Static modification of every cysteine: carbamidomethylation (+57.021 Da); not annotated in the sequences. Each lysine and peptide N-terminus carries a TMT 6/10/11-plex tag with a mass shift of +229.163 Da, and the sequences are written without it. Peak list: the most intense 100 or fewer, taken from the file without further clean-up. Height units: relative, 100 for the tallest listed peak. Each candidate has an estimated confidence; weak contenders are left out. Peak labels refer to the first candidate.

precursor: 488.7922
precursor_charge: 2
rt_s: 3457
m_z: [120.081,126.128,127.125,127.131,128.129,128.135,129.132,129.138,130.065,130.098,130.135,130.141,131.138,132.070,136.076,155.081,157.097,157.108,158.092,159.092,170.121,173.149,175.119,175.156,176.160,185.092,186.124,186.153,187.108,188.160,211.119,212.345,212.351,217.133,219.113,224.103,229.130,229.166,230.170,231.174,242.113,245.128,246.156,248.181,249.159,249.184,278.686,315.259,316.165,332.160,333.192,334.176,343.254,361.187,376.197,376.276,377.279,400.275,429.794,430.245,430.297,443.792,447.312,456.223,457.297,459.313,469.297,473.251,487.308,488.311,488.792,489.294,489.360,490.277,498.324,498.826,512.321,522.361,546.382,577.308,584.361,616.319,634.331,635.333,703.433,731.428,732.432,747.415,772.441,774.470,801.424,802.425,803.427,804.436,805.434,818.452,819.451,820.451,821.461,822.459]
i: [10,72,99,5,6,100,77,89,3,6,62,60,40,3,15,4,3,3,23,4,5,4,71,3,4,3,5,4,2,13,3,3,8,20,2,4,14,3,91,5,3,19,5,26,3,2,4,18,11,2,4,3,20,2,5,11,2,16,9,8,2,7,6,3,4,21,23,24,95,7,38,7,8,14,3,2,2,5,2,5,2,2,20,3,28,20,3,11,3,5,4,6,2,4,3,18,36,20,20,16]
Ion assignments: y_1 175.12; y_2 246.16; y_5 577.31; y_6 634.33; b_1 343.25; b_2 400.28; b_4 584.36; b_5 731.43; y_1-H2O 157.11; y_1-NH3 158.09; y_2-NH3 229.13; y_3-NH3 376.20; y_4-NH3 473.25; y_6-H2O 616.32; b_3-H2O 469.30; a_1 315.26; a_3 459.31; a_5 703.43; p^2+ 488.79; int(GSP-H2O) 224.10; int(GSP) 242.11; int(PFA) 316.17; int(SPF) 332.16; immonium F 120.08; intact tag 230.17; reporter ion 126.13; reporter ion 127.13; reporter ion 127.13; reporter ion 128.13; reporter ion 128.14; reporter ion 129.13; reporter ion 129.14; reporter ion 130.14; reporter ion 130.14; reporter ion 131.14; intact tag 13C 231.17; p^2+ 13C 489.29; y_6 13C 635.33; b_5 13C 732.43
Candidate peptides:
#1 LGSPFAR | fairly high
Elemental formula: C42[13C]4H74N11[15N]O11; Precursor error: -0.6 ppm; Intensity explained: 68%; Backbone bonds with an ion: 5 of 6; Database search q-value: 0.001; Protein match: Tetratricopeptide repeat protein 36 (Ttc36, Q8VBW8); Measured neutral mass: 975.570 Da; Residues the ladder does not order: S3-P4

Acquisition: Species of origin: Mus musculus. The sample: material: liver. Proteolytic enzyme: trypsin. Analysis was carried out on Q Exactive HF.